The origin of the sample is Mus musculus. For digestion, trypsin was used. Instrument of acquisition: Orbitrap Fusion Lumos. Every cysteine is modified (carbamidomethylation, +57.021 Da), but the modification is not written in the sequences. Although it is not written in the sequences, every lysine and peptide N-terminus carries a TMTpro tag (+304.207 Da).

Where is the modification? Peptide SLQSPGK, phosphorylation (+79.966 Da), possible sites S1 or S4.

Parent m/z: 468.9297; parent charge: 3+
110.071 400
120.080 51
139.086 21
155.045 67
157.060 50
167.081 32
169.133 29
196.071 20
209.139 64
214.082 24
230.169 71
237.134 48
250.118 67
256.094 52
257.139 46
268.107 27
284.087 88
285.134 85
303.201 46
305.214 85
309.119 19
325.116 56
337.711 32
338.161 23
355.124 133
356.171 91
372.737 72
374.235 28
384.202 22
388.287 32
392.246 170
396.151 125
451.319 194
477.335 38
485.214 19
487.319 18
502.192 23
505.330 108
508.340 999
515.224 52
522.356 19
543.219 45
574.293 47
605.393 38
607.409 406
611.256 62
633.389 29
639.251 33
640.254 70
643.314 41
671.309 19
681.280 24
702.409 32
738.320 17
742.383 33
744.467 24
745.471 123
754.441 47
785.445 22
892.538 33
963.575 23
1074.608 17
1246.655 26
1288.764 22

What is seen for b1 at 392.246, b2 at 505.330 and b3 at 633.389 fits S4 and does not fit S1. The modification lies on S4, hence SLQS(+79.97)PGK.

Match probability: 99%
Matched peaks: 451.319 [y1] | 508.340 [y2] | 605.393 [y3] | 303.201 [y3^2] | 392.246 [b1] | 505.330 [b2] | 633.389 [b3] | 337.711 [y4-H3PO4^2] | 487.319 [b2-H2O] | 702.409 [b4-H3PO4] | 477.335 [a2] | 305.214 [whole tag]